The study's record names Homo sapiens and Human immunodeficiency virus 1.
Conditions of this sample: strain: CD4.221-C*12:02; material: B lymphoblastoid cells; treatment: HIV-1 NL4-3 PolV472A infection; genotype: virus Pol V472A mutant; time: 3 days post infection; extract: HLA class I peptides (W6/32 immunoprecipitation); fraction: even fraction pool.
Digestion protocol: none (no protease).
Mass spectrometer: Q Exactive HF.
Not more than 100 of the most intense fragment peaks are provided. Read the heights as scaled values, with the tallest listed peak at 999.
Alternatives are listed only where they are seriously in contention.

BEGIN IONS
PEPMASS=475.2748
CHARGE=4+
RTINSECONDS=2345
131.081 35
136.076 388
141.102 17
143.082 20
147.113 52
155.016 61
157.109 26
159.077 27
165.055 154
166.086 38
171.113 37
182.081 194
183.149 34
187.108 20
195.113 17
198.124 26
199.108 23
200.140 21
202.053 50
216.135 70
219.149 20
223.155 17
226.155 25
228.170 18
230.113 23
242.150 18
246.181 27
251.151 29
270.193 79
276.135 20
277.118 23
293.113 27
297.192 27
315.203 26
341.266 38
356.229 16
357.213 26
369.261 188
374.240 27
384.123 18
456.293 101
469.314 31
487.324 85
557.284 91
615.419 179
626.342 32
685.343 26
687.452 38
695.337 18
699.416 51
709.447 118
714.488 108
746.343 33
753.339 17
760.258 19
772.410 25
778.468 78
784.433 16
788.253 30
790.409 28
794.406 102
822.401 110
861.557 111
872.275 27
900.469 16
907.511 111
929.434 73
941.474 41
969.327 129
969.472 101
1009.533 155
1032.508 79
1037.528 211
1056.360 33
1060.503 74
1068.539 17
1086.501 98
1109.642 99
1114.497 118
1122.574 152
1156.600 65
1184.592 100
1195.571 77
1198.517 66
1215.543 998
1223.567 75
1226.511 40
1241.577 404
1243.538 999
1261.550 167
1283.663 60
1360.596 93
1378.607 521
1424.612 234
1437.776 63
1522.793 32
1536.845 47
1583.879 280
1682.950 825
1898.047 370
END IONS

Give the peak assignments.
147.113  y1 +K
246.181  y2 +V
374.240  y3 +Q
487.324  y4 +I
615.419  y5 +K
714.488  y6 +V
861.557  y7 +F
1583.879  y12
1682.950  y13 +V
216.135  b2 +SK
315.203  b3 +V
772.410  b6 +WRD
900.469  b7 +Q
1037.528  b8 +H
1184.592  b9 +F
1283.663  b10 +V
228.170  y2-H2O
356.229  y3-H2O
357.213  y3-NH3
469.314  y4-H2O
1109.642  y9-NH3
198.124  b2-H2O
199.108  b2-NH3
297.192  b3-H2O
1009.533  a8
1156.600  a9
557.284  int. VWRD

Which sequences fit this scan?
  SKVWRDQHFVKIQVK (firm, 99%)

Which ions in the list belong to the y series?
y1, y2, y3, y4, y5, y6, y7, y12 and y13.

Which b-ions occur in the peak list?
b2, b3, b6, b7, b8, b9 and b10.